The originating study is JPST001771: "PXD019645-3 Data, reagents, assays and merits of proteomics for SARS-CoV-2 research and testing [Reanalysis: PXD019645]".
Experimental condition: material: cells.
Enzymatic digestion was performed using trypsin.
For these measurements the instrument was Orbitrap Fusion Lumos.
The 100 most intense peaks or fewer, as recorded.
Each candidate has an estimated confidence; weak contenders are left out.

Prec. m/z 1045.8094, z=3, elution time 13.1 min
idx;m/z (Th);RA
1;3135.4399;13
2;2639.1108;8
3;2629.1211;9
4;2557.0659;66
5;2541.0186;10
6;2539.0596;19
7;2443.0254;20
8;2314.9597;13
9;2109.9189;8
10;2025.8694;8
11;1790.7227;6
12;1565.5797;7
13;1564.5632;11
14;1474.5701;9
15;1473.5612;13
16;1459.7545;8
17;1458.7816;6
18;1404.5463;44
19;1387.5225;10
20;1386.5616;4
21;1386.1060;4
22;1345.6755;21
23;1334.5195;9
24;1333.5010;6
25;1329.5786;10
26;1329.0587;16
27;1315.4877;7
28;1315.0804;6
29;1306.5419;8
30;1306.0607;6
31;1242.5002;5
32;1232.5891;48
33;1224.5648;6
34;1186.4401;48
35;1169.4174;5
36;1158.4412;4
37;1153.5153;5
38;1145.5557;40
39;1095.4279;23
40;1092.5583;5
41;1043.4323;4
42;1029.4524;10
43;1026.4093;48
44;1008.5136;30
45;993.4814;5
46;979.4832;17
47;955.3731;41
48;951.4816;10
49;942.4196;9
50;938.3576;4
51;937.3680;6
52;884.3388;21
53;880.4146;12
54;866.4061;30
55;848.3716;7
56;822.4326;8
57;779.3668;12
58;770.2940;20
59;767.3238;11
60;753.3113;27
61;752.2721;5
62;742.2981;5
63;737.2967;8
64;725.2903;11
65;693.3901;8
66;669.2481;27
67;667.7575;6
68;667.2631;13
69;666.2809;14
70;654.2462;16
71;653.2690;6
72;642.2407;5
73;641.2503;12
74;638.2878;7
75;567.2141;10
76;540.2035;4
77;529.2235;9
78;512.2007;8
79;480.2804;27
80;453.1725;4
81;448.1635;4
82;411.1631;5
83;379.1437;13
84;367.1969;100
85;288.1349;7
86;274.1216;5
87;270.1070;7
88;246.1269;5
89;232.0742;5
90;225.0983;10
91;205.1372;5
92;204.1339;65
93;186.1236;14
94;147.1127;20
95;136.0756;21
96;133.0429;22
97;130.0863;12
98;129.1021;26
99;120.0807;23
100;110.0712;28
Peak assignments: {"147.1127": "y1", "204.1339": "y2", "367.1969": "y3", "480.2804": "y4", "693.3901": "y6", "822.4326": "y7", "951.4816": "y8", "1145.5557": "y10", "1232.5891": "y11", "1345.6755": "y12", "669.2481": "b6", "770.2940": "b7", "884.3388": "b8", "955.3731": "b9", "1026.4093": "b10", "1186.4401": "b11", "1333.5010": "b12", "667.2631": "b12^2+", "1404.5463": "b13", "1564.5632": "b14", "2443.0254": "b22", "2557.0659": "b23", "129.1021": "y1-H2O", "130.0863": "y1-NH3", "186.1236": "y2-H2O", "270.1070": "b3-H2O", "937.3680": "b9-H2O", "1169.4174": "b11-NH3", "1315.4877": "b12-H2O", "1387.5225": "b13-NH3", "2109.9189": "b19-H2O", "2539.0596": "b23-H2O", "2639.1108": "b24-NH3", "641.2503": "a6", "742.2981": "a7", "1158.4412": "a11", "225.0983": "SH internal", "232.0742": "AC[+57.0215] internal", "246.1269": "C[+57.0215]I-CO internal", "274.1216": "C[+57.0215]I internal", "379.1437": "AC[+57.0215]F internal", "411.1631": "SHGE internal", "453.1725": "HGEE internal", "110.0712": "imm. H", "120.0807": "imm. F", "133.0429": "imm. C(cam)", "136.0756": "imm. Y", "205.1372": "y2 isotope", "1565.5797": "b14 isotope"}
Call: ASEEDHTNAAC[+57.0215]FAC[+57.0215]ILLSHGEENVIYGK (0.99)
PTMs: carbamidomethylation on C11 and carbamidomethylation on C14
Chemical formula: C133H203N37O47S2
Calculated mass: 3134.4073 Da
Precursor mass error: -0.3 ppm
Intensity explained: 67%
Cleavages seen: 20 of 27
Neutral mass: 3134.406 Da
Stretches of unproven order: A1-H6, H19-G20